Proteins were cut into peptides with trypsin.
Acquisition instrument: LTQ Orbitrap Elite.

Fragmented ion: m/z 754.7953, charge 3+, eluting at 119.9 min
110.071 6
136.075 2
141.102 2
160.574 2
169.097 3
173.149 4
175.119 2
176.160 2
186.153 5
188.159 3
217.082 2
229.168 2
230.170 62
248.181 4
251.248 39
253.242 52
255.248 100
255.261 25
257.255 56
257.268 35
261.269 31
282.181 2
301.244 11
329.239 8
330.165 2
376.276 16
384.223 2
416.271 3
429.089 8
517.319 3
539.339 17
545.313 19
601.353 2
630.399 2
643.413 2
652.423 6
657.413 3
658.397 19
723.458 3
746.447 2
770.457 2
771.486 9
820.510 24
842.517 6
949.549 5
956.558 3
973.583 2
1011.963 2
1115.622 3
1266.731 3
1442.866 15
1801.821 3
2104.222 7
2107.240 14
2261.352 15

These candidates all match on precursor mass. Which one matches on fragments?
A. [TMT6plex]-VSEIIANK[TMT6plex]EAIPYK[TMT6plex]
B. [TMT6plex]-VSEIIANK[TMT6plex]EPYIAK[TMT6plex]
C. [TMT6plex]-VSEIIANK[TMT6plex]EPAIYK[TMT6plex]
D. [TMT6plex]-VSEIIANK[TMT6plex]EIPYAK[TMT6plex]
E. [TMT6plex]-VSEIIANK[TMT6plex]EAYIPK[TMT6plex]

C = [TMT6plex]-VSEIIANK[TMT6plex]EPAIYK[TMT6plex]. Matching the b and y ions to the spectrum gives 14 for A, 15 for B, 17 for C, 13 for D and 13 for E.

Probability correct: 99%
Fragment ions:
136.075 imm Y
230.170 cleaved tag
282.181 int PAI
301.244 a1
329.239 b1
330.165 int SEI
376.276 y1
416.271 b2
517.319 a3
539.339 y2
545.313 b3
601.353 int NK[TMT6plex]E
630.399 a4
652.423 y3
657.413 b8 2+
658.397 b4
723.458 y4
746.447 y9 2+
770.457 b10 2+
771.486 b5
820.510 y5
842.517 b6
949.549 y6
956.558 b7
1442.866 b9